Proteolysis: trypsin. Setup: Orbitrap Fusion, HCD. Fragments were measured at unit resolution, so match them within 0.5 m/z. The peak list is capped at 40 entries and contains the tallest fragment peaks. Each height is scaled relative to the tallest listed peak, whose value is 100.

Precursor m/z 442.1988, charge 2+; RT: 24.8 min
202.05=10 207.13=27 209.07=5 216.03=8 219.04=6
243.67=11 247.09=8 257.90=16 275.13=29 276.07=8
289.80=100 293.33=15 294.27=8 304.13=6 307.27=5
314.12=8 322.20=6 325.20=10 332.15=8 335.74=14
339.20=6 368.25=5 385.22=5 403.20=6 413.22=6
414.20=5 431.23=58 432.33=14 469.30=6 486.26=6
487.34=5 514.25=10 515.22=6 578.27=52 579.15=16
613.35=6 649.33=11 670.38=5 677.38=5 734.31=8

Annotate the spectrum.
m/z 207.13: y2 +GM
m/z 275.13: b2 +HH
m/z 332.15: b3 +G
m/z 431.23: b4 +V
m/z 578.27: b5 +M(+15.99)
m/z 289.80: b5^2
m/z 677.38: b6 +V
m/z 734.31: b7 +G
m/z 314.12: b3-H2O
m/z 413.22: b4-H2O
m/z 247.09: a2
m/z 304.13: a3
m/z 403.20: a4
m/z 649.33: a6
m/z 432.33: b4+i
m/z 579.15: b5+i

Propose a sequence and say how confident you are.
- HHGVM(+15.99)VGM | very strong